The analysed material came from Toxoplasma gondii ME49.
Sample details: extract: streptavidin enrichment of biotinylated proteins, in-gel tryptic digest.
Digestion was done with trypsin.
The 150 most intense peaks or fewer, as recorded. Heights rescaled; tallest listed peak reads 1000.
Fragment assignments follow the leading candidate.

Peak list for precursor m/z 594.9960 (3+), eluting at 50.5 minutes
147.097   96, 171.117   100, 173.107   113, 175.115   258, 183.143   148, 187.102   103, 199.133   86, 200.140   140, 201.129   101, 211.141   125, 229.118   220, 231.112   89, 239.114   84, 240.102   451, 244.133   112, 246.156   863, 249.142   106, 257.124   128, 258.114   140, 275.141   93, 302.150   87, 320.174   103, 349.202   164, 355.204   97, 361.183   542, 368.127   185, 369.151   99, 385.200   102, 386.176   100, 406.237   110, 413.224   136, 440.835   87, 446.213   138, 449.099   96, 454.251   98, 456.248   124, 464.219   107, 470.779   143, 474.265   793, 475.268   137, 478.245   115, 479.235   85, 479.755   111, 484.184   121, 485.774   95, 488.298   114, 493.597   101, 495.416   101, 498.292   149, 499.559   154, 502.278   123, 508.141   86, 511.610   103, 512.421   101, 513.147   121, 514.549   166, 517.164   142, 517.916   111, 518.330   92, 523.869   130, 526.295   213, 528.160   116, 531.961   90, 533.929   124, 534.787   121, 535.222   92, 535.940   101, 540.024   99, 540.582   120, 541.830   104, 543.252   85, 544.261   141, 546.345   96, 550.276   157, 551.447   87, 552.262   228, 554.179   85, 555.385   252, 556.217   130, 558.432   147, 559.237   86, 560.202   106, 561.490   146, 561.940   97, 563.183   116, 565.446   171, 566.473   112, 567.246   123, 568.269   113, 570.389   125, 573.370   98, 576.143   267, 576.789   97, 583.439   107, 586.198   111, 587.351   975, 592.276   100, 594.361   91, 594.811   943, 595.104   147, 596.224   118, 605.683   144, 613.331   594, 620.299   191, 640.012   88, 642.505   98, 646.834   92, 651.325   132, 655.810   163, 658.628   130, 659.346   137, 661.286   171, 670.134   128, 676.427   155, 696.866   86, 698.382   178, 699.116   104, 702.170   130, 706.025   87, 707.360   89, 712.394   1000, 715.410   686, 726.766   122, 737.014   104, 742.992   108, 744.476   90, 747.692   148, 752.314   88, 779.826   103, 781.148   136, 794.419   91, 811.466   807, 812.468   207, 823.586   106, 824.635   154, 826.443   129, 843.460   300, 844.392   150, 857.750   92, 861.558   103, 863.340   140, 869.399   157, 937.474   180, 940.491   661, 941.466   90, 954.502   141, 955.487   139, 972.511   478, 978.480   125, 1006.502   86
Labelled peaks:
| m/z | ion |
|---|---|
| 246.16 | y2 +AR |
| 361.18 | y3 +D |
| 474.27 | y4 +L |
| 587.35 | y5 +L |
| 715.41 | y6 +Q |
| 843.46 | y7 +Q |
| 972.51 | y8 +E |
| 613.33 | b5 |
| 712.39 | b6 +V |
| 811.47 | b7 +V |
| 406.24 | b7++ |
| 534.79 | b9++ +EQ |
| 698.38 | y6-NH3 |
| 349.20 | y6-H2O++ |
| 826.44 | y7-NH3 |
| 954.50 | y8-H2O |
| 955.49 | y8-NH3 |
| 478.25 | y8-NH3++ |
| 229.12 | int ID |
| 257.12 | int QQ |
| 456.25 | int QIDV |
| 475.27 | y4 isotope |
| 812.47 | b7 isotope |
Rank 1: KQQIDVVEQQLLDAR [99%]
Molecular formula: C76H131N23O26
Calculated monoisotopic mass: 1781.9636 Da
Backbone bonds with an ion: 9 of 14
From protein: Chorein N-terminal domain-containing protein (TGME49_291180, S8F0C5)
Protein's organism: Toxoplasma gondii
Stretches of unproven order: K1-D5, A14-R15